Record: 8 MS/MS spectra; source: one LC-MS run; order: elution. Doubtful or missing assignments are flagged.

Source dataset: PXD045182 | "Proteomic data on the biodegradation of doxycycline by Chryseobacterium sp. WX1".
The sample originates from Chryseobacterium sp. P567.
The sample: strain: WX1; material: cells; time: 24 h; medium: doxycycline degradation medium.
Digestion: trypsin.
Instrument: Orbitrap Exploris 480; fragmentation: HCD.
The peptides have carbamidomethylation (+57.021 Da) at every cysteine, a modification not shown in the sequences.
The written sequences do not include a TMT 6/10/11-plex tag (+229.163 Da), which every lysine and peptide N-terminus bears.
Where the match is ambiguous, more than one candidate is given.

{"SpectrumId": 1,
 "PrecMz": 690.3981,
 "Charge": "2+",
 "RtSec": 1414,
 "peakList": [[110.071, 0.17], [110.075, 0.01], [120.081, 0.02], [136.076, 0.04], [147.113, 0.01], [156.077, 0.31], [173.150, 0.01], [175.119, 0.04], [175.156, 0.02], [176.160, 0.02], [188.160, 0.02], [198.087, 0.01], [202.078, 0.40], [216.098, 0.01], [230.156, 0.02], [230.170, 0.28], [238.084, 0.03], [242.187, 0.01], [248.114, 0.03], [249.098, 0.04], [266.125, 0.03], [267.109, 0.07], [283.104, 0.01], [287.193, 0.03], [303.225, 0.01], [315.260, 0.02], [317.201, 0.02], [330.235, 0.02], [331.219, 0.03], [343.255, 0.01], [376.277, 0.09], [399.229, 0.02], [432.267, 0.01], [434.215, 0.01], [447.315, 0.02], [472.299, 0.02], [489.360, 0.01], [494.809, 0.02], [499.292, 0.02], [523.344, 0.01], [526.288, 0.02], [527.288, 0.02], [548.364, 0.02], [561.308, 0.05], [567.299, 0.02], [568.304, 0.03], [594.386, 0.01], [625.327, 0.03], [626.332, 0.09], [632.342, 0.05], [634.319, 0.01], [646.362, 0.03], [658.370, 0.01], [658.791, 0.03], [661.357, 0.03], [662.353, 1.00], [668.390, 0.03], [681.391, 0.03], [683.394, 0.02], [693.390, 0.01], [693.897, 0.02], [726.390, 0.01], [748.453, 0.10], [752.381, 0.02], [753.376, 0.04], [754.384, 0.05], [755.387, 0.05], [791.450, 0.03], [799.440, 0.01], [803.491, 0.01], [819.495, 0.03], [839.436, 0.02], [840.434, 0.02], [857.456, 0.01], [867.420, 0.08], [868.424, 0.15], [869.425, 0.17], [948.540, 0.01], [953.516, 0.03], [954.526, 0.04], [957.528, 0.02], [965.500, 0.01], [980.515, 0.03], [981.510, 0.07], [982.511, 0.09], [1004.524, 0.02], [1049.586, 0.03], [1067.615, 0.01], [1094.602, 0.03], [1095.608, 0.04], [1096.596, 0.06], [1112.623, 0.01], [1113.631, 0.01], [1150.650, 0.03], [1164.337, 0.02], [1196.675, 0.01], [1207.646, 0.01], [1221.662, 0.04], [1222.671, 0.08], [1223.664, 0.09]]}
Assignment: TTEAPGAFK
Match confidence: fair
Fragment annotation: 376.277 y1, 523.344 y2, 594.386 y3, 748.453 y5, 819.495 y6, 948.540 y7, 1049.586 y8, 331.219 b1, 432.267 b2, 561.308 b3, 632.342 b4, 857.456 b7, 1004.524 b8, 839.436 b7-H2O, 303.225 a1, 681.391 p-H2O++, 120.081 imm F, 230.170 whole tag

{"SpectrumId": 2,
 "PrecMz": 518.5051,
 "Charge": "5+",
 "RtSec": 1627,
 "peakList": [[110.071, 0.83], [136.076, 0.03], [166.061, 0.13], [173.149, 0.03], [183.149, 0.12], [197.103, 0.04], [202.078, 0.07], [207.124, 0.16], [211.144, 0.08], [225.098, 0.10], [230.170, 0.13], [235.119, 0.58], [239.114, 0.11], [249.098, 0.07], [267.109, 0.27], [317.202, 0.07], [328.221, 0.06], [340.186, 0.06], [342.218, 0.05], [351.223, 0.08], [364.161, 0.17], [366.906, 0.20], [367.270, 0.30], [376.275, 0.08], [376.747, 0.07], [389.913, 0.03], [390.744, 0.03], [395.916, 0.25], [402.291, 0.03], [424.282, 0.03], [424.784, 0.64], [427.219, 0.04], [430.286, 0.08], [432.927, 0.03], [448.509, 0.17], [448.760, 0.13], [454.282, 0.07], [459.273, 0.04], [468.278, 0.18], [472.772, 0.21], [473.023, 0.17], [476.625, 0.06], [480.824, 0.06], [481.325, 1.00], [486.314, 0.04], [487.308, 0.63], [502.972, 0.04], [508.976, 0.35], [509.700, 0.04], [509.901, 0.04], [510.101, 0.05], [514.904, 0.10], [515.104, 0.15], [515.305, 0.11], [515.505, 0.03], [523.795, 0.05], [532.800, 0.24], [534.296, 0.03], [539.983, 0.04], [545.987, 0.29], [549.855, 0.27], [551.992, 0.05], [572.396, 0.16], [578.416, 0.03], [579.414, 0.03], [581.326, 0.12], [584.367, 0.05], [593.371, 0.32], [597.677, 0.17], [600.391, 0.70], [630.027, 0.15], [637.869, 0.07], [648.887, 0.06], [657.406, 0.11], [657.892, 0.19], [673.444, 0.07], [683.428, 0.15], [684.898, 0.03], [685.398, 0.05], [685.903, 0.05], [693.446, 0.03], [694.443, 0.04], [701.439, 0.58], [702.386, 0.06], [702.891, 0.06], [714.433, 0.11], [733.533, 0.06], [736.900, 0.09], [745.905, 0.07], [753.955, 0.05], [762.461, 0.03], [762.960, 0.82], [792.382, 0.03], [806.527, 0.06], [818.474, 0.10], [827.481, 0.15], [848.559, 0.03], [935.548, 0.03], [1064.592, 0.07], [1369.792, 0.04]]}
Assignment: SIGLTPHEPLESHIDKK
Match confidence: firm
Bonds covered: 16 of 16 | Order not fixed by the main ion series: none
Fragment annotation: 376.275 y1, 733.533 y2, 367.270 y2++, 848.559 y3, 424.784 y3++, 481.325 y4++, 549.855 y5++, 366.906 y5+++, 593.371 y6++, 395.916 y6+++, 657.892 y7++, 714.433 y8++, 476.625 y8+++, 762.960 y9++, 508.976 y9+++, 827.481 y10++, 551.992 y10+++, 597.677 y11+++, 630.027 y12+++, 317.202 b1, 430.286 b2, 487.308 b3, 600.391 b4, 701.439 b5, 935.548 b7, 468.278 b7++, 1064.592 b8, 532.800 b8++, 581.326 b9++, 637.869 b10++, 702.386 b11++, 745.905 b12++, 584.367 y6-H2O++, 648.887 y7-H2O++, 753.955 y9-H2O++, 818.474 y10-H2O++, 683.428 b5-H2O, 459.273 b7-H2O++, 523.795 b8-H2O++, 736.900 b12-H2O++, 402.291 a2, 572.396 a4, 673.444 a5, 514.904 p-H2O^5, 515.104 p-NH3^5, 183.149 PL-CO internal, 197.103 SH-CO internal, 207.124 PH-CO internal, 211.144 PL internal, 225.098 SH internal, 235.119 PH internal, 239.114 HE-CO internal, 249.098 HE-H2O internal, 267.109 HE internal, 340.186 EPL internal, 364.161 PHE internal, 427.219 PLES internal, 110.071 imm H, 230.170 whole tag, 515.305 p-NH3^5 13C, 515.505 p-NH3^5 13C2, 702.891 b11++ 13C

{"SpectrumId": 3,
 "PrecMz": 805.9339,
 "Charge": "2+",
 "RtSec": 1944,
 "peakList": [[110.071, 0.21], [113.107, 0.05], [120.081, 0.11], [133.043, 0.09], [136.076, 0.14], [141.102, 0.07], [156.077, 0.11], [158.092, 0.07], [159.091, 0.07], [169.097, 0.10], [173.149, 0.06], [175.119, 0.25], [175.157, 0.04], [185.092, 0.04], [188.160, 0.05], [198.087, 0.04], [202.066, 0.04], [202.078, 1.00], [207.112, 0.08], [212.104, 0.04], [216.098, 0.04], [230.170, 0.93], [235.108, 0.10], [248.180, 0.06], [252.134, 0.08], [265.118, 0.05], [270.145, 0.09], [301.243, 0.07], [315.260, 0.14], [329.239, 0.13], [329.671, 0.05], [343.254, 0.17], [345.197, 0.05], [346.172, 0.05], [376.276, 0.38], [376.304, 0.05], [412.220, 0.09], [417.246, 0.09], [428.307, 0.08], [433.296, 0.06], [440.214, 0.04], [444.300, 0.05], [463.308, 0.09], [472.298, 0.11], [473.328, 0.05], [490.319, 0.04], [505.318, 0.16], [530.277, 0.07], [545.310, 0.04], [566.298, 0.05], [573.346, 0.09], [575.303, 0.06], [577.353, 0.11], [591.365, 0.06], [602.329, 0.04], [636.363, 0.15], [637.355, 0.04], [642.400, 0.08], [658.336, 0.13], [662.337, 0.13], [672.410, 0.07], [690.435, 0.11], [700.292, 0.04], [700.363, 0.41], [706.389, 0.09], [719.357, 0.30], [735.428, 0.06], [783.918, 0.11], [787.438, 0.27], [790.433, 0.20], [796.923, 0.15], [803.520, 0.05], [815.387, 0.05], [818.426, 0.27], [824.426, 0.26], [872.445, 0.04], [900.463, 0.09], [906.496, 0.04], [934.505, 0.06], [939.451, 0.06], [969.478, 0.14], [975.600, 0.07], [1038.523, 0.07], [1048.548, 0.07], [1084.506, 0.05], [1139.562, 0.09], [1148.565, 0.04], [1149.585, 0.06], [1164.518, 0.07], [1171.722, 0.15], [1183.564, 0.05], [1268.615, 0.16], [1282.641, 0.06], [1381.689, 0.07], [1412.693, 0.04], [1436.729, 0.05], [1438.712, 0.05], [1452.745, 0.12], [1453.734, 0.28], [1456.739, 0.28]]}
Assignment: LETVDFNTVTSR
Match confidence: firm
Bonds covered: 9 of 11 | Source protein: Alpha/beta fold hydrolase (EU348_03725, A0A411DIY7) | Order not fixed by the main ion series: V9-S11
Fragment annotation: 175.119 y1, 824.426 y7, 939.451 y8, 1038.523 y9, 1139.562 y10, 1268.615 y11, 343.254 b1, 472.298 b2, 573.346 b3, 672.410 b4, 787.438 b5, 934.505 b6, 1048.548 b7, 1149.585 b8, 1436.729 b11, 158.092 y1-NH3, 346.172 y3-NH3, 545.310 y5-H2O, 315.260 a1, 444.300 a2, 796.923 p-H2O++, 120.081 imm F, 230.170 whole tag

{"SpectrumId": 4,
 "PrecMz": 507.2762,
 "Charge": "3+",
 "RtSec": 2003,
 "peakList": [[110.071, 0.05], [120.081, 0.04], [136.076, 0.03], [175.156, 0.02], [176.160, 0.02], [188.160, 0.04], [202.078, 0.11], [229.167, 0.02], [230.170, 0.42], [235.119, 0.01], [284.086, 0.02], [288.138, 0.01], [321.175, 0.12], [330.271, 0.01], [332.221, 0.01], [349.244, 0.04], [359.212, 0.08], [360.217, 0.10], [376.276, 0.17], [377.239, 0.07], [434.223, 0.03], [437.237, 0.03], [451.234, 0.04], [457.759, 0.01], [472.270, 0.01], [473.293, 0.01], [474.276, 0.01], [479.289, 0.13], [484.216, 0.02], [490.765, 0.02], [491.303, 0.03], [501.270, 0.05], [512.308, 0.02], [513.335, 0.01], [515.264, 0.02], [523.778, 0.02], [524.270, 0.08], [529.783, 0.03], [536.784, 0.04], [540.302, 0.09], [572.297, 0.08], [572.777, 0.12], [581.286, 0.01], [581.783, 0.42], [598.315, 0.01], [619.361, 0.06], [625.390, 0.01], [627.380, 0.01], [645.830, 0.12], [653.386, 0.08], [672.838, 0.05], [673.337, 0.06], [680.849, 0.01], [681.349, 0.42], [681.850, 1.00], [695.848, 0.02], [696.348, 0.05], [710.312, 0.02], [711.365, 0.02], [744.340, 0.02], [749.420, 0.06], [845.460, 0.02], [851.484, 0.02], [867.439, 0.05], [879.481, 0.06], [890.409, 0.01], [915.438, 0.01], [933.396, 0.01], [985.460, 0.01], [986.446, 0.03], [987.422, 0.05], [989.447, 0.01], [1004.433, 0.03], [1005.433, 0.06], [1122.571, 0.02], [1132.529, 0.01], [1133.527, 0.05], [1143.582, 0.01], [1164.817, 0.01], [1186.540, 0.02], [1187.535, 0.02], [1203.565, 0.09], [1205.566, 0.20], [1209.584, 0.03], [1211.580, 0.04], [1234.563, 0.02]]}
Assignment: FYLPEQDK and a sodium ion in place of a proton (+21.982 Da), position not fixed by the fragments
Match confidence: good
Source protein: Large ribosomal subunit protein bL28 (rpmB, A0A1Z3W4J5)
Fragment annotation: 376.276 y1, 491.303 y2, 619.361 y3, 867.439 y5, 434.223 y5++, 490.765 y6++, 1143.582 y7, 572.297 y7++, 377.239 b1, 540.302 b2, 653.386 b3, 473.293 y2-H2O, 474.276 y2-NH3, 349.244 a1, 512.308 a2, 625.390 a3, 501.270 p-H2O+++, 120.081 imm F, 136.076 imm Y, 230.170 whole tag

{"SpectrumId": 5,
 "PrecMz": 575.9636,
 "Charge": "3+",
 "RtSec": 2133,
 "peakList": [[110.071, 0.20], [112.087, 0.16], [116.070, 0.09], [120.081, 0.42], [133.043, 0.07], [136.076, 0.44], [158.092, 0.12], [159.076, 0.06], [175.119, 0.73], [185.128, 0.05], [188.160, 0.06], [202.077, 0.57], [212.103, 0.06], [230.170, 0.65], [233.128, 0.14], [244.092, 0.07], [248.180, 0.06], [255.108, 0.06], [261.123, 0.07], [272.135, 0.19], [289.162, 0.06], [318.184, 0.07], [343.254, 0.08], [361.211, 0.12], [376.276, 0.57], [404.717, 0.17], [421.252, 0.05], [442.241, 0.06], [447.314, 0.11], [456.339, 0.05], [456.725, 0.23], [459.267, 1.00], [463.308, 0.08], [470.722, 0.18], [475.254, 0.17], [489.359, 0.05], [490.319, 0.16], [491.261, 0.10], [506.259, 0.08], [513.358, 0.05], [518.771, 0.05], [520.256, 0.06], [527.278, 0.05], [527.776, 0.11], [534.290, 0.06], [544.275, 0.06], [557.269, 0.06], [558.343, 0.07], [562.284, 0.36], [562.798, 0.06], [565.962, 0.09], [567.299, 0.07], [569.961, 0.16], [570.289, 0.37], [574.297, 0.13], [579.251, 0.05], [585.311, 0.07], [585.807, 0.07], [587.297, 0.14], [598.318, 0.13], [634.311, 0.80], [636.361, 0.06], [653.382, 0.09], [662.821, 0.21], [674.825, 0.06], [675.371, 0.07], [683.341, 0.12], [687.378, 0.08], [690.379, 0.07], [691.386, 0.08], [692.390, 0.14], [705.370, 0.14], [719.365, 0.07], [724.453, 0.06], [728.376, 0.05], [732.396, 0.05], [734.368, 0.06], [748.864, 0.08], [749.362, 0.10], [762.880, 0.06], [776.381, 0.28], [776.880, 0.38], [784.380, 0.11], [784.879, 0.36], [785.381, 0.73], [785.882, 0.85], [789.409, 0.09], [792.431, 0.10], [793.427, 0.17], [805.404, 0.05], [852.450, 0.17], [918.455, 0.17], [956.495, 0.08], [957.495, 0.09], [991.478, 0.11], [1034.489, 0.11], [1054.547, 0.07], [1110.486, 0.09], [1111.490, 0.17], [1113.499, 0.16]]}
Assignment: not identified

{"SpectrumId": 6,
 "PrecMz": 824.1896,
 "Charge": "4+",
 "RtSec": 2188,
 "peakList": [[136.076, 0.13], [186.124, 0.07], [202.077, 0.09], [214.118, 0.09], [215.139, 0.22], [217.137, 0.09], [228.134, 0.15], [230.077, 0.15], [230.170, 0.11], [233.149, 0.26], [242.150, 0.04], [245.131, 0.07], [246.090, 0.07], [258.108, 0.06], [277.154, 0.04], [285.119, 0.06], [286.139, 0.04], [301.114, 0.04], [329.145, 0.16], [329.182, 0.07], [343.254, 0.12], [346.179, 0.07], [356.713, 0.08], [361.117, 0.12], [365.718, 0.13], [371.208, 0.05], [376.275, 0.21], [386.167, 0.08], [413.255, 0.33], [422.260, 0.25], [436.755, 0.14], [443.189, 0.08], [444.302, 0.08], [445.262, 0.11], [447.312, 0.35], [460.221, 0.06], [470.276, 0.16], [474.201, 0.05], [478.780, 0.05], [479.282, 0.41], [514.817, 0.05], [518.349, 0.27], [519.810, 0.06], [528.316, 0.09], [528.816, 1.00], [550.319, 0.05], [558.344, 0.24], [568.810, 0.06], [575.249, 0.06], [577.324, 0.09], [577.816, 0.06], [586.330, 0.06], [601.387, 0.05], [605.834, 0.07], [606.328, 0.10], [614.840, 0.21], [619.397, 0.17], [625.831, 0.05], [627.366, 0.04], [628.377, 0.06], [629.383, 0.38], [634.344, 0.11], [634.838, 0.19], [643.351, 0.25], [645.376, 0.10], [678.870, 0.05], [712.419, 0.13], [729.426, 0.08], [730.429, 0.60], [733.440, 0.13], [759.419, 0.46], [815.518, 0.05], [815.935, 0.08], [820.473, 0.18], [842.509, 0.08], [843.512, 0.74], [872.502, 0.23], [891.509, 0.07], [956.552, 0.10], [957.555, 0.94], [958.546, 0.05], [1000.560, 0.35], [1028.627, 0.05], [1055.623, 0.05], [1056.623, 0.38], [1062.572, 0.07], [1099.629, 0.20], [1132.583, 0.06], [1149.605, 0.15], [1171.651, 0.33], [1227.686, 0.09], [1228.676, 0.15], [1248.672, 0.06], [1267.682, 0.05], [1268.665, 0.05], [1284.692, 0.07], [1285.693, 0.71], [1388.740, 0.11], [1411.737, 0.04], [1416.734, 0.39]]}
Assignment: SAGISNLQVQEQDGILYVSGNASNTAAK
Match confidence: firm
Bonds covered: 19 of 27 | Source protein: SH3 domain-containing protein (EU348_04815, A0A411DJK0) | Order not fixed by the main ion series: S1-G3, E11-L16, G20-N21
Fragment annotation: 376.275 y1, 447.312 y2, 518.349 y3, 619.397 y4, 733.440 y5, 820.473 y6, 891.509 y7, 1062.572 y9, 1149.605 y10, 1248.672 y11, 1411.737 y12, 445.262 b3, 558.344 b4, 645.376 b5, 759.419 b6, 872.502 b7, 1000.560 b8, 1099.629 b9, 1227.686 b10, 601.387 y4-H2O, 1132.583 y10-NH3, 1416.734 y25-NH3++, 627.366 b5-H2O, 242.150 AGI internal, 286.139 DGI internal, 301.114 QDG internal, 329.182 AGIS internal, 386.167 QEQ internal, 136.076 imm Y, 230.170 whole tag

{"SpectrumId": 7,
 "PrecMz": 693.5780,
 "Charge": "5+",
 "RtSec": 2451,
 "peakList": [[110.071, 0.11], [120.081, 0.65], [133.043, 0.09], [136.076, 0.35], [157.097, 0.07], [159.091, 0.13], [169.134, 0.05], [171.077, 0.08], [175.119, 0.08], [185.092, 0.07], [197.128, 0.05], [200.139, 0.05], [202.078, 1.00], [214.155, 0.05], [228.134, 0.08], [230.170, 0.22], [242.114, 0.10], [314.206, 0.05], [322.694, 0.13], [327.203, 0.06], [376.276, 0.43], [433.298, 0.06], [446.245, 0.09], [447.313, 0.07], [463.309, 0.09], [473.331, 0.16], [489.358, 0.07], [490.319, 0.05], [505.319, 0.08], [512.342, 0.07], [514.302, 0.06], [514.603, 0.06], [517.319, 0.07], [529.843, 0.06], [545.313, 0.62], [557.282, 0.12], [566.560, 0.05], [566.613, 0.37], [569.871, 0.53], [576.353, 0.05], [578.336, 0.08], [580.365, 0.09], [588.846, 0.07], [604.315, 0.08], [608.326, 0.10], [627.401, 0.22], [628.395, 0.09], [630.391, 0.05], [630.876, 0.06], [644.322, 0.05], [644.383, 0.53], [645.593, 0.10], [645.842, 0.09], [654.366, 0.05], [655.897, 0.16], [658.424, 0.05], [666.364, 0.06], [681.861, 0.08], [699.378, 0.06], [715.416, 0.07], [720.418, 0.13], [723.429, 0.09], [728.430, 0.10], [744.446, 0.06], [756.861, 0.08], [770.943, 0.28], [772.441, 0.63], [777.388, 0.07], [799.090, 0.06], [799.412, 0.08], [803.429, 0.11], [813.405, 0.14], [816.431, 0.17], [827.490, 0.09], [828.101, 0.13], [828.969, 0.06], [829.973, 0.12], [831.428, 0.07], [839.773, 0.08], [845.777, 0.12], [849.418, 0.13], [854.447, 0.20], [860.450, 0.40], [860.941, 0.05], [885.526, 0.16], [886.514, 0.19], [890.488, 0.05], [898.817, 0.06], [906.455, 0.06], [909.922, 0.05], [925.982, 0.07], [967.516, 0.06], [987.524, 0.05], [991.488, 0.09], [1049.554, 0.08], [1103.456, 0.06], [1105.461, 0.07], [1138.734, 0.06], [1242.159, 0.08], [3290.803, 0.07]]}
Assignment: ESVVQLPSGLQYEIITEGDGPKPGPK with a calcium ion in place of two protons (+37.947 Da); the site is not settled
Match confidence: good
Source protein: Peptidyl-prolyl cis-trans isomerase (EU348_14730, A0A411DPS7)
Fragment annotation: 376.276 y1, 473.331 y2, 627.401 y4, 314.206 y4++, 1138.734 y7, 569.871 y7++, 655.897 y9++, 720.418 y10++, 770.943 y11++, 514.302 y11+++, 827.490 y12++, 967.516 y14++, 799.090 y18+++, 828.101 y19+++, 860.450 y20+++, 446.245 b2, 545.313 b3, 644.383 b4, 772.441 b5, 885.526 b6, 512.342 y3-H2O, 517.319 a3, 744.446 a5, 242.114 PSG internal, 327.203 VVQ internal, 136.076 imm Y, 230.170 whole tag

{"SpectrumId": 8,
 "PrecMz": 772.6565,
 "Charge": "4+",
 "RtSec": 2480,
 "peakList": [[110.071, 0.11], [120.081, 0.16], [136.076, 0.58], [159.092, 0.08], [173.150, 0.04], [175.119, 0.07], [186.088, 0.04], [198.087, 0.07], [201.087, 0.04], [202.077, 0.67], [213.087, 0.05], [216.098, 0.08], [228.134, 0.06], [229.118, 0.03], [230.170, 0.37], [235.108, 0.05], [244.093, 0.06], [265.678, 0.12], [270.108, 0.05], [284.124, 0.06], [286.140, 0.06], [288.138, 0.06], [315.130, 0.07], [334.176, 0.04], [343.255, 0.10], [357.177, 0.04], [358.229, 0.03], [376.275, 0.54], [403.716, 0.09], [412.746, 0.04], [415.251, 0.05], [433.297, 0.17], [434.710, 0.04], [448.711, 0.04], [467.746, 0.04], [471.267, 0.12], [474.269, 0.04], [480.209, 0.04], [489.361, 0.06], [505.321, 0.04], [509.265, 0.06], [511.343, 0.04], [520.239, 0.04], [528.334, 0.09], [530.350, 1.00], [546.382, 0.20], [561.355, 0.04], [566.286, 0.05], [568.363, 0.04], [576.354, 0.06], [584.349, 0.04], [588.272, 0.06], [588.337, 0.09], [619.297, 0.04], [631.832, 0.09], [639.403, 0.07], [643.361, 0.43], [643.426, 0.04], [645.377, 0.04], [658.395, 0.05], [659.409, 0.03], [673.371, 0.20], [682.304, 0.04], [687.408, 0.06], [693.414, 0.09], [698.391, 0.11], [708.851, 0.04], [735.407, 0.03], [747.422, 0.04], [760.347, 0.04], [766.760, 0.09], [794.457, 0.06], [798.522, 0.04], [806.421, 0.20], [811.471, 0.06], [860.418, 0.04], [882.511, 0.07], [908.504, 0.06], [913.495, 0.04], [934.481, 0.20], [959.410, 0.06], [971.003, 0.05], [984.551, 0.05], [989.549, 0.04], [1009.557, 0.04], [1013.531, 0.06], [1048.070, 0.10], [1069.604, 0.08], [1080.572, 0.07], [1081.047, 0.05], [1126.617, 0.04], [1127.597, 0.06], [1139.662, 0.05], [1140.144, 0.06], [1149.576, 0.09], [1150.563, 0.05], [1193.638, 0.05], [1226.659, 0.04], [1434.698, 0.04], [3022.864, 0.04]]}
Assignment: NALDYQTNIDGIYAIGDINTYPGK
Match confidence: firm
Bonds covered: 14 of 23 | Order not fixed by the main ion series: N1-A2, T7-N8, I9-G11, I12-I15, G16-I18
Fragment annotation: 376.275 y1, 433.297 y2, 530.350 y3, 265.678 y3++, 693.414 y4, 794.457 y5, 908.504 y6, 1193.638 y9, 415.251 b2, 528.334 b3, 643.361 b4, 806.421 b5, 934.481 b6, 1149.576 b8, 1434.698 b11, 286.140 IDG internal, 334.176 GIY internal, 357.177 AIGD internal, 520.239 LDYQ internal, 136.076 imm Y, 230.170 whole tag